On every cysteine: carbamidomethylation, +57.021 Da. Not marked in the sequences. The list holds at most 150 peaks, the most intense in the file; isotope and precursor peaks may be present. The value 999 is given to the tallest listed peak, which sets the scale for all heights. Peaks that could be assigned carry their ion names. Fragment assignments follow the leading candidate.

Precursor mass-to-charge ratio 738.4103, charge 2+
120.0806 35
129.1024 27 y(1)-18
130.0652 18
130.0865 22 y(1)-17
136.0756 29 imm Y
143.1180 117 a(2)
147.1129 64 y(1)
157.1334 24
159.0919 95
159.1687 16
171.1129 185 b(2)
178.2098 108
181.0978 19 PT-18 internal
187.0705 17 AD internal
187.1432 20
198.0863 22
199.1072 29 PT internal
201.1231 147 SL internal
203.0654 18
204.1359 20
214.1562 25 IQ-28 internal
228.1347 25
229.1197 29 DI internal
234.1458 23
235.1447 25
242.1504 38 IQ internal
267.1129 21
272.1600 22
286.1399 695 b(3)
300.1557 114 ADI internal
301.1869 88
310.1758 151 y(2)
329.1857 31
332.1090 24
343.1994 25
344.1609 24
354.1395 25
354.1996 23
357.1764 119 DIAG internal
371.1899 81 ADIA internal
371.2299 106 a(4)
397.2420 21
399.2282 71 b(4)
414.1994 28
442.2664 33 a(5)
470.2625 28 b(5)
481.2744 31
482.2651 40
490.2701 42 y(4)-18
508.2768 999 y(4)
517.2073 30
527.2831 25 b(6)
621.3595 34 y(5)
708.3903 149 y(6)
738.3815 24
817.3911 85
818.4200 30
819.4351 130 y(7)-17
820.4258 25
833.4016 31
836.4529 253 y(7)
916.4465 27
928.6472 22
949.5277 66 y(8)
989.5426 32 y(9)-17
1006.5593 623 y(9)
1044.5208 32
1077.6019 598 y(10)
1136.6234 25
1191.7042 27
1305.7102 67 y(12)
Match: VADIAGIQSLPTYK
Confidence: 99%
Mods: none
Chemical formula: C67H110N16O21
Precursor error: +2.0 ppm
Cleavages seen: 11 of 13
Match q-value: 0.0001
Organism: Trichoplusia ni

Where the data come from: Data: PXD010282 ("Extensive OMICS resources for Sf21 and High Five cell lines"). Species listed for the study: Spodoptera frugiperda and Trichoplusia ni. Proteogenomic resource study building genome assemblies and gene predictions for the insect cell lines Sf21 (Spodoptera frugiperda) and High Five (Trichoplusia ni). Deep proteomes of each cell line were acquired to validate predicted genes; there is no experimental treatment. The sample: strain: High Five; material: cells; extract: tryptic peptides, high pH reversed-phase prefractionated; method: MaxQuant Andromeda peak list, HCD FTMS. Protein cleavage by trypsin. Note that fragments of known charge are reported as if singly charged.